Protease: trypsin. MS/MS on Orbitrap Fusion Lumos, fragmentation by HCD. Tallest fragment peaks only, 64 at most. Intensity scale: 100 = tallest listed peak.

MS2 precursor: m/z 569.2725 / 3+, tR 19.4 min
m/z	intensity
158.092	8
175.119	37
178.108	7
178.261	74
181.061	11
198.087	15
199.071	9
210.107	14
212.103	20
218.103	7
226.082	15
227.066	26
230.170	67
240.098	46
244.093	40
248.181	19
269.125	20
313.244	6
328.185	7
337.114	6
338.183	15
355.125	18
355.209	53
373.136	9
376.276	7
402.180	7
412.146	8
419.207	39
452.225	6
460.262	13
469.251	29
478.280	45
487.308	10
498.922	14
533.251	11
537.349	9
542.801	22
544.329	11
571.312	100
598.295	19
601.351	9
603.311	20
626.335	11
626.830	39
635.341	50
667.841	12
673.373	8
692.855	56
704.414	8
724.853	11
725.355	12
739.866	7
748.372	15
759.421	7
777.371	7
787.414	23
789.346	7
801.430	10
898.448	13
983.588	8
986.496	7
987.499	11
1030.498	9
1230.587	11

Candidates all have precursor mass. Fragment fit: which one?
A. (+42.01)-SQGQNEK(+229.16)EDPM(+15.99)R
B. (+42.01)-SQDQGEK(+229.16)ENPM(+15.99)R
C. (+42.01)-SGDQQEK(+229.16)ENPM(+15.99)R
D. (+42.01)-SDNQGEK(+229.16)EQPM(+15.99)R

The peptide is (+42.01)-SQDQGEK(+229.16)ENPM(+15.99)R (B). Ion matches (b and y): 4 for A, 7 for B, 4 for C and 4 for D.

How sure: 99%
Fragment assignments:
mz,ion
158.092,y1-17
175.119,y1
178.108,y3-64^2+
210.107,y3^2+
230.170,whole tag
240.098,b2-18
355.125,b3-18
355.209,y3-64
373.136,b3
402.180,y3-17
419.207,y3
469.251,y4-64
533.251,y4
571.312,y8-64^2+
598.295,y5-64
603.311,y8^2+
692.855,y10-64^2+
724.853,y10^2+
725.355,y10^2+ isotope